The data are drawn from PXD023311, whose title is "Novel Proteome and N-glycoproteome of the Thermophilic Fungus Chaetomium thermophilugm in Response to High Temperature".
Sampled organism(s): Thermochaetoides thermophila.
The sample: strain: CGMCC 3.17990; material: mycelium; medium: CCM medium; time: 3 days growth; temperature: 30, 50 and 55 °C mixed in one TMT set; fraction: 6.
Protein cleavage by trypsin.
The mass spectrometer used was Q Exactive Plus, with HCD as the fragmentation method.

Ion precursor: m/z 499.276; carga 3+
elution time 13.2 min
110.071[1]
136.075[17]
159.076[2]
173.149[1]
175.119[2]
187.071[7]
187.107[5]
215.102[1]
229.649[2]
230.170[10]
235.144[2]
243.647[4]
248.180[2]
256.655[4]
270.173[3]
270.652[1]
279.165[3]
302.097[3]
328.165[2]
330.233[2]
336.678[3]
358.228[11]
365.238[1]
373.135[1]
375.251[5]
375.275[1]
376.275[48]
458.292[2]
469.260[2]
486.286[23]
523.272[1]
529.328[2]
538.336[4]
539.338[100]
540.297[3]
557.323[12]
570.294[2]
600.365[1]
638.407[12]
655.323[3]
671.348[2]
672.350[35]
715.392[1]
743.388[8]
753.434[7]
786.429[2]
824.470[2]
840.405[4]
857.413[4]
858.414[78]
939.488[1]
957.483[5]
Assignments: [(376.275, "y1 +K(+229.16)"), (539.338, "y2 +Y"), (270.173, "y2(2+)"), (638.407, "y3 +V"), (753.434, "y4 +D"), (824.470, "y5 +A"), (939.488, "y6 +D"), (358.228, "b1 +(+229.16)-Q"), (486.286, "b2 +Q"), (557.323, "b3 +A"), (672.350, "b4 +D"), (743.388, "b5 +A"), (858.414, "b6 +D"), (957.483, "b7 +V"), (469.260, "b2-NH3"), (540.297, "b3-NH3"), (655.323, "b4-NH3"), (840.405, "b6-H2O"), (330.233, "a1"), (458.292, "a2"), (529.328, "a3"), (715.392, "a5"), (159.076, "AD-CO internal"), (187.071, "AD internal"), (187.107, "DV-CO internal"), (215.102, "DV internal"), (302.097, "DAD internal"), (373.135, "ADAD internal"), (136.075, "immonium Y"), (230.170, "cleaved tag")]
Sequence: (+229.16)-QQADADVYK(+229.16) (confidence 0.99)
Modified residues: a TMT 6/10/11-plex tag on the N-terminus and a TMT 6/10/11-plex tag on K9; Monoisotopic mass: 1494.8084 Da; Protein match: Band 7 domain-containing protein (CTHT_0019930, G0S372); Taxon: Chaetomium thermophilum; Order taken from the database: none